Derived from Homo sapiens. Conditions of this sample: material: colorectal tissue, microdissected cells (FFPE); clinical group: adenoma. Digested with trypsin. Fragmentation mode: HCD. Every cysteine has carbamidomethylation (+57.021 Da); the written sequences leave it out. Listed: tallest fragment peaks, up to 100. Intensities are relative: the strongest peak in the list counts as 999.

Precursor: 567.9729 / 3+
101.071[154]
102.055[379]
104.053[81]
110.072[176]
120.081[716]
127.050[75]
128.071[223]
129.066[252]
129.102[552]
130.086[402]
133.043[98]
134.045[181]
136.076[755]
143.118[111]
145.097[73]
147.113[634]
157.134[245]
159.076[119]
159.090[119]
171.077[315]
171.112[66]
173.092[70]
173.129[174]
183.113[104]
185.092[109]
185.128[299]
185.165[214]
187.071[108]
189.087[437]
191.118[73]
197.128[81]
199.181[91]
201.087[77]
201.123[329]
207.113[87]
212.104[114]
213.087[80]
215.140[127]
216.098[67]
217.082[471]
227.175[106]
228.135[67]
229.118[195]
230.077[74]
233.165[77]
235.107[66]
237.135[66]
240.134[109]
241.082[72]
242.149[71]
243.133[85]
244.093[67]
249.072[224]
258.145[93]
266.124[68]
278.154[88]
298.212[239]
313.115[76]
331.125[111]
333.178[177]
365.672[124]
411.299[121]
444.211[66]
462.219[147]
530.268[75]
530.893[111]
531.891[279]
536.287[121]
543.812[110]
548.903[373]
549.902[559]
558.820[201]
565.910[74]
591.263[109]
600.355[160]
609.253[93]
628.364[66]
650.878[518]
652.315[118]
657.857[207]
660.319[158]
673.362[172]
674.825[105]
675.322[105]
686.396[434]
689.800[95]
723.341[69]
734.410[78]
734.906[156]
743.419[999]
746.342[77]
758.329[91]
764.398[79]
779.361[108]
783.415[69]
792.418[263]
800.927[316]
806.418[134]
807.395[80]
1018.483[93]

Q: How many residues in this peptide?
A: Number of residues: 15.

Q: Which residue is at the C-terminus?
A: Lysine, written K.

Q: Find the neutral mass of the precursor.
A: 1700.897 Da, obtained as 3 × (m/z − 1.00728).

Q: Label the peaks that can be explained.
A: 147.113 [y1 +K], 333.178 [y3 +GE], 462.219 [y4 +E], 591.263 [y5 +E], 543.812 [y9++], 600.355 [y10++ +L], 650.878 [y11++ +T], 686.396 [y12++ +A], 743.419 [y13++ +N], 800.927 [y14++ +D], 217.082 [b2 +TD], 331.125 [b3 +N], 129.102 [y1-H2O], 130.086 [y1-NH3], 258.145 [y2-H2O], 444.211 [y4-H2O], 734.410 [y13-H2O++], 734.906 [y13-NH3++], 792.418 [y14-NH3++], 313.115 [b3-H2O], 189.087 [a2], 102.055 [immonium E]

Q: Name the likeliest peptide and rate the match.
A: TDNATLLRLLEEGEK, confident, 99%

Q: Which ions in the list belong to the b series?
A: b2 and b3.

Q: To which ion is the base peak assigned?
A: The peak at m/z 743.419 belongs to y13++, i.e. the last 13 residues (NATLLRLLEEGEK), charge 2+.